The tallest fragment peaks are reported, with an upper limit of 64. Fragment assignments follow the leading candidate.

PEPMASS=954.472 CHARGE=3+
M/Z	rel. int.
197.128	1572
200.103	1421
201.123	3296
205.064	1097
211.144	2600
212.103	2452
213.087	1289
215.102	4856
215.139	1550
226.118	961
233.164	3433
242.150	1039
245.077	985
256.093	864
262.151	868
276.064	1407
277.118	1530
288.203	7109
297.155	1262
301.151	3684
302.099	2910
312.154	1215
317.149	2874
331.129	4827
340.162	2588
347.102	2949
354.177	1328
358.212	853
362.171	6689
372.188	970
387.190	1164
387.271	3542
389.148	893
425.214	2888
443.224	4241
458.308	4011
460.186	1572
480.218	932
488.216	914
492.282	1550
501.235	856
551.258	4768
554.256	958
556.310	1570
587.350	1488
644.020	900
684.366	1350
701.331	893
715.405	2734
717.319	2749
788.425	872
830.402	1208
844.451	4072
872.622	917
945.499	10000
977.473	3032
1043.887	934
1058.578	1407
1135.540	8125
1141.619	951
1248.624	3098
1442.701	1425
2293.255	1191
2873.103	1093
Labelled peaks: y2 = 288.203, y3 = 387.271, y4 = 458.308, y5 = 587.350, y6 = 715.405, y6^2+ = 358.212, y7 = 844.451, y8 = 945.499, y9 = 1058.578, b3 = 301.151, b4 = 372.188, b5 = 443.224, b6 = 556.310, b7 = 684.366, y10-CH4SO = 1141.619, b4-H2O = 354.177, b5-H2O = 425.214, int DEG = 302.099, int AC(cam)D = 347.102, int M(ox)IT = 362.171, int C(cam)DL = 389.148, int IAC(cam)D = 460.186, int C(cam)DLV = 488.216
Matches:
- TAQAALQIAC(cam)DLVDEGM(ox)ITEQEAVLR (almost certain, 98%)
Modified residues: carbamidomethylation on C10 and oxidation on M17; Formula: C119H201N33O44S2; Intensity explained: 46%; Backbone bonds with an ion: 13 of 25; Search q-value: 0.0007; Measured neutral mass: 2860.394 Da; Order not fixed by the main ion series: T1-Q3, I8-M17, L25-R26

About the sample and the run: Digestion enzyme: trypsin. The spectra come from Q Exactive, and fragmentation was by HCD.